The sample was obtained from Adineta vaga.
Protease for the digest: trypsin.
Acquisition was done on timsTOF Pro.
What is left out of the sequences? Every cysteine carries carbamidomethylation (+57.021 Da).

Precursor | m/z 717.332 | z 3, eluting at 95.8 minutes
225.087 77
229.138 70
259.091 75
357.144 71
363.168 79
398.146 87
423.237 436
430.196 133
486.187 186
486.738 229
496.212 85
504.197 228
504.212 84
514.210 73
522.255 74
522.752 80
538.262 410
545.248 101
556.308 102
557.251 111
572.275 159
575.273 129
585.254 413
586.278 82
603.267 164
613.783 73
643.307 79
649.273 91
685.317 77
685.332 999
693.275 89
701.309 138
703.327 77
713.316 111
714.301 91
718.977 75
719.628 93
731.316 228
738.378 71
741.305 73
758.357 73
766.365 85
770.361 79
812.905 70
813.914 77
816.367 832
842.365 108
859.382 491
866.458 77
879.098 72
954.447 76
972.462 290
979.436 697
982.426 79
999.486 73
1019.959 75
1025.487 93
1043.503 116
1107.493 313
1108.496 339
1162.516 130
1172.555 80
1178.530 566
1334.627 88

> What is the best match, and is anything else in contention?
SAEESVQQLAQYMFDFTR (confidence 99%)

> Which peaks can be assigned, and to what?
259.09 (int EE), 363.17 (int AQY), 423.24 (y3+), 486.19 (b5-H2O+), 504.20 (b5+), 538.26 (y4+), 545.25 (y8-H2O++), 585.25 (b6-H2O+), 603.27 (b6+), 685.33 (y5+), 703.33 (a7+), 713.32 (b7-H2O+), 714.30 (b7-NH3+), 731.32 (b7+), 816.37 (y6+), 842.37 (b8-NH3+), 859.38 (b8+), 954.45 (b9-H2O+), 972.46 (b9+), 979.44 (y7+), 1025.49 (b10-H2O+), 1043.50 (b10+), 1107.49 (y8+), 1108.50 (y8+ iso1), 1178.53 (y9+), 1334.63 (b12+)

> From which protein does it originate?
Glycogen [starch] synthase (XAT740_LOCUS20879, A0A814SN49, Adineta ricciae), residues 570 to 587.

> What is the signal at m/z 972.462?
The annotation at m/z 972.462 is b9+, which stands for the first 9 residues (SAEESVQQL), charge 1+.